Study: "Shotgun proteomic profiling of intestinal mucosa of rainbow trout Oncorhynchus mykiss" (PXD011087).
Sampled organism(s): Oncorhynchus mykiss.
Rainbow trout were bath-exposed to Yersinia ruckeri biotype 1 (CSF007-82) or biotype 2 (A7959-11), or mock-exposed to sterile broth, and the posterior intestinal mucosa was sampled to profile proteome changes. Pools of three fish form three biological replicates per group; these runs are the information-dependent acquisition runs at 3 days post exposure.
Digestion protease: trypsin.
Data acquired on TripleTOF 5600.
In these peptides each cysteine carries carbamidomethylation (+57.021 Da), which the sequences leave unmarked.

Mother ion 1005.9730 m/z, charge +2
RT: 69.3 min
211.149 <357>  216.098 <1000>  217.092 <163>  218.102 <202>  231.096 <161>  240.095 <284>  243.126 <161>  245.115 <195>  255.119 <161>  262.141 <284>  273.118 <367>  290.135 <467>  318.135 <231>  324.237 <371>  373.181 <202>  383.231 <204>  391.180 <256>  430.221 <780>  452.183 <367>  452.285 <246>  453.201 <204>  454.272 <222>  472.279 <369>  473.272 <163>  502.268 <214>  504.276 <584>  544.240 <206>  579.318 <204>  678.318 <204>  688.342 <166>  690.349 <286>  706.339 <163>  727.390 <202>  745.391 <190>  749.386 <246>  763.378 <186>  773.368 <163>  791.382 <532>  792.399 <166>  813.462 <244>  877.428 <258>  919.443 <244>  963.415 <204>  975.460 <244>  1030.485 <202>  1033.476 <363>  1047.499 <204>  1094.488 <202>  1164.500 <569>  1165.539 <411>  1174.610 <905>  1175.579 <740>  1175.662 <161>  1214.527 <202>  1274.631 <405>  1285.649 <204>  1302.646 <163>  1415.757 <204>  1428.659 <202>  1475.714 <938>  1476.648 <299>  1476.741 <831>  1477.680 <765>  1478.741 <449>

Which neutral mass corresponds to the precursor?
Computed: 2009.931 Da. Method: (m/z − 1.00728) × 2.

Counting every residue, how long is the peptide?
16 residues long.

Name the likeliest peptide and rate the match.
1. WMNTGFVQQQTWLEDK	secure, 99%

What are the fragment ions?
y2 = 262.141; y3 = 391.180; y4 = 504.276; y5 = 690.349; y6 = 791.382; y7 = 919.443; y8 = 1047.499; y9 = 1175.579; y10 = 1274.631; y12 = 1478.741; y2-NH3 = 245.115; y6-H2O = 773.368; y8-NH3 = 1030.485; a2 = 290.135; NTG internal = 273.118; WLED internal = 544.240

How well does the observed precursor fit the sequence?
Theoretical m/z 1005.9725; mass error +0.4 ppm.